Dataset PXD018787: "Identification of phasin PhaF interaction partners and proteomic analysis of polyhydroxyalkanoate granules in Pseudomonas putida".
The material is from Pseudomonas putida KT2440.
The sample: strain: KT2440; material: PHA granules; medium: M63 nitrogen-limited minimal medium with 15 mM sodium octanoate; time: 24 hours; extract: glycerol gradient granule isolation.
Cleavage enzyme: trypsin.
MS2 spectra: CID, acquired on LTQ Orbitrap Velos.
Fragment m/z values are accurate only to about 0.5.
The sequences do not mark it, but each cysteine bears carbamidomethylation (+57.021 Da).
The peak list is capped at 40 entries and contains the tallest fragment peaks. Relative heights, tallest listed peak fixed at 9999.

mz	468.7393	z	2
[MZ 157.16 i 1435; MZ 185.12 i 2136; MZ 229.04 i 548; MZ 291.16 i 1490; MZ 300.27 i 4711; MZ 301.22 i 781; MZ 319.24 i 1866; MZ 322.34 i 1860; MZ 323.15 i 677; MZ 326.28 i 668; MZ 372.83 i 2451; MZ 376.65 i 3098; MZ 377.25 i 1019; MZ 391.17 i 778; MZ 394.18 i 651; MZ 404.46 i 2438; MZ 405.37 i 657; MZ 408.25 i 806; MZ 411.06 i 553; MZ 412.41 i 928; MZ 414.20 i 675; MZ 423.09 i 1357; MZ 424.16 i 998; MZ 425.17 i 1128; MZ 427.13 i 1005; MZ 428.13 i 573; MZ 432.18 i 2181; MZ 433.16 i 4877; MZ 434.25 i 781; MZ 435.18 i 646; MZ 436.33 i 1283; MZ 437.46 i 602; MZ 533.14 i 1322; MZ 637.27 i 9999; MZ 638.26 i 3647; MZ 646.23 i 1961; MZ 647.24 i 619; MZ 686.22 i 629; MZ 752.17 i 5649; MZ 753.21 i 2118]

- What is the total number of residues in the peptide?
  Number of residues: 9.

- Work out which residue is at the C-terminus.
  H, histidine.

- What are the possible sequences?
  ALDPIAEAH (confidence 98%)

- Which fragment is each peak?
  427.13 (y4); 637.27 (y6); 319.24 (y6^2); 752.17 (y7); 376.65 (y7^2); 433.16 (y8^2); 185.12 (b2); 300.27 (b3); 157.16 (a2); 638.26 (y6+i); 753.21 (y7+i)

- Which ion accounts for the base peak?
  Ion: y6. m/z: 637.27. Corresponds to the last 6 residues (PIAEAH), charge 1+.

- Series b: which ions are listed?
  b2 and b3.

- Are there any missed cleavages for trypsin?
  No site was missed.

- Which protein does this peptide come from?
  Spermidine/putrescine import ATP-binding protein PotA (potA, Q88QS7), residues 366 to 374.